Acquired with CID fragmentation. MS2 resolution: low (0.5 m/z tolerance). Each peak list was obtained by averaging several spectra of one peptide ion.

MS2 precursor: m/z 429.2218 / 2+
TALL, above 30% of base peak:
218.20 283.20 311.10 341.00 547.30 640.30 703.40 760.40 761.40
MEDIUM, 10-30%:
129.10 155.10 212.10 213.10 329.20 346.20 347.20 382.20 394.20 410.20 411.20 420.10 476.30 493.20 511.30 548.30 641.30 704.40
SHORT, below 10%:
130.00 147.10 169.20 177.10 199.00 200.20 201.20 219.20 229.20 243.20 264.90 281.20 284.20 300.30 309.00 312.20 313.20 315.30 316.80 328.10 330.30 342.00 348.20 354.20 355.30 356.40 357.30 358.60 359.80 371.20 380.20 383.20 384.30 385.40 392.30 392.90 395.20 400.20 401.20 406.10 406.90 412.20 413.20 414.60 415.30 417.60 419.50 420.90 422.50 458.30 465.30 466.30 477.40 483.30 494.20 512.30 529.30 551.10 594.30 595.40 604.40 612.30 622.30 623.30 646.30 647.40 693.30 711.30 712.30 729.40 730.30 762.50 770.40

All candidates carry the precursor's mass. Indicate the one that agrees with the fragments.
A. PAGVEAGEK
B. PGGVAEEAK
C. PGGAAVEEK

The peptide is PGGVAEEAK (B).

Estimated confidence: almost certain, 99%
Ion assignments: 547.30 is y5; 760.40 is y8; 703.40 is y7; 640.30 is b7; 218.20 is y2; 311.10 is b4; 761.40 is y8 M+1; 548.30 is y5 M+1; 704.40 is y7 M+1; 155.10 is b2; 641.30 is b7 M+1; 420.10 is precursor-H2O 2+; 476.30 is y4; 382.20 is b5; 212.10 is b3; 329.20 is y3-H2O; 347.20 is y3; 511.30 is b6; 493.20 is b6-H2O; 129.10 is y1-H2O; 622.30 is b7-H2O; 711.30 is b8; 200.20 is y2-H2O; 646.30 is y6; 354.20 is a5; 147.10 is y1; 383.20 is b5 M+1; 712.30 is b8 M+1; 458.30 is y4-H2O; 477.40 is y4 M+1; 612.30 is a7; 512.30 is b6 M+1; 494.20 is b6-H2O M+1; 693.30 is b8-H2O; 623.30 is b7-H2O M+1; 647.40 is y6 M+1